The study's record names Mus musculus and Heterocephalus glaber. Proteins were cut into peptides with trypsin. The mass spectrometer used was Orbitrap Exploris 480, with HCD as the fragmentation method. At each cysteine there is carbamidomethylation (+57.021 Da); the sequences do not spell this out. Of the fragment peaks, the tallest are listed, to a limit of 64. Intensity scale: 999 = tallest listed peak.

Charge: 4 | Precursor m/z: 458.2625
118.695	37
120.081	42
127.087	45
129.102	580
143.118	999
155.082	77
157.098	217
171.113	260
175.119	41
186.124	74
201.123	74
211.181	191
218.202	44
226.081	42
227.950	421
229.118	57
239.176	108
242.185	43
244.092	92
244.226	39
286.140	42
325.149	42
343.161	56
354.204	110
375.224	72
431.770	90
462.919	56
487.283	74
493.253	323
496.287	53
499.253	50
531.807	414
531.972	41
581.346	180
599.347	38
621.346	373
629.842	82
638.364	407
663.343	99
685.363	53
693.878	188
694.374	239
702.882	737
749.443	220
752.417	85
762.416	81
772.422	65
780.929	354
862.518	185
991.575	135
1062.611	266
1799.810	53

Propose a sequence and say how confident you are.
GIVGVENVAELKKGFNR
Confidence: almost certain

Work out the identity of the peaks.
120.081 is imm. F | 129.102 is internal-VG-CO | 143.118 is a2 | 157.098 is internal-VG | 171.113 is b2 | 175.119 is y1 | 186.124 is internal-KG | 201.123 is internal-VE-CO | 226.081 is internal-EN-H2O | 229.118 is internal-VE | 242.185 is a3 | 244.092 is internal-EN | 286.140 is internal-GVE | 325.149 is internal-VEN-H2O | 343.161 is internal-VEN | 375.224 is y6++ | 431.770 is y7++ | 487.283 is y8-H2O++ | 493.253 is y4 | 496.287 is y8++ | 531.807 is y9++ | 581.346 is y10++ | 621.346 is y5 | 629.842 is y11-NH3++ | 638.364 is y11++ | 693.878 is y12-H2O++ | 694.374 is y12-NH3++ | 702.882 is y12++ | 749.443 is y6 | 752.417 is y13++ | 772.422 is y14-NH3++ | 780.929 is y14++ | 862.518 is y7 | 991.575 is y8 | 1062.611 is y9

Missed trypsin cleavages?
2, namely after K12 and K13.

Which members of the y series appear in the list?
y1, y4, y5, y6, y7, y8, y9, y10, y11, y12, y13 and y14.

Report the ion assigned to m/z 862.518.
The m/z 862.518 peak is y7, meaning the last 7 residues (LKKGFNR), charge 1+.

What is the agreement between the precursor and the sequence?
Computed m/z 458.2613, giving +2.7 ppm error.